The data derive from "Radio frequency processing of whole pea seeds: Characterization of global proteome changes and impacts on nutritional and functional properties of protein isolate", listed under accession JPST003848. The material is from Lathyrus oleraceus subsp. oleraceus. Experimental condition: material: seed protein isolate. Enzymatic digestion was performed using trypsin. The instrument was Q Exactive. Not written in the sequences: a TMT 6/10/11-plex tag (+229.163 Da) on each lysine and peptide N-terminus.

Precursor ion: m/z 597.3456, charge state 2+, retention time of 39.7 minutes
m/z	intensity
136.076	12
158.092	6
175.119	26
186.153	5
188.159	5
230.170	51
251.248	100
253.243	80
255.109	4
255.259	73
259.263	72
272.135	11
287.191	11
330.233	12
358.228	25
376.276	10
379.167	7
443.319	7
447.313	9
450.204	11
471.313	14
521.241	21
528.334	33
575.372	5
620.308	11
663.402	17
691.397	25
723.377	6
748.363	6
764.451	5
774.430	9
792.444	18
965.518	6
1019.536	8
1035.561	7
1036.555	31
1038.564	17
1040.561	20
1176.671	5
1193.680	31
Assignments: 175.119 = y1 +R; 723.377 = y6; 287.191 = b1 +G; 358.228 = b2 +A; 471.313 = b3 +I; 528.334 = b4 +G; 691.397 = b5 +Y; 792.444 = b6 +T; 158.092 = y1-17; 272.135 = y2-17; 774.430 = b6-18; 330.233 = a2; 443.319 = a3; 663.402 = a5; 764.451 = a6; 1193.680 = p; 136.076 = Imm-Y; 230.170 = tag ion
Candidates:
1. GAIGYTLNR, 99%
Modifications: only the fixed ones; Molecular formula: C50[13C]4H89N14[15N]O15; Theoretical neutral mass: 1192.6767 Da; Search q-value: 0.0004; Observed mass: 1192.677 Da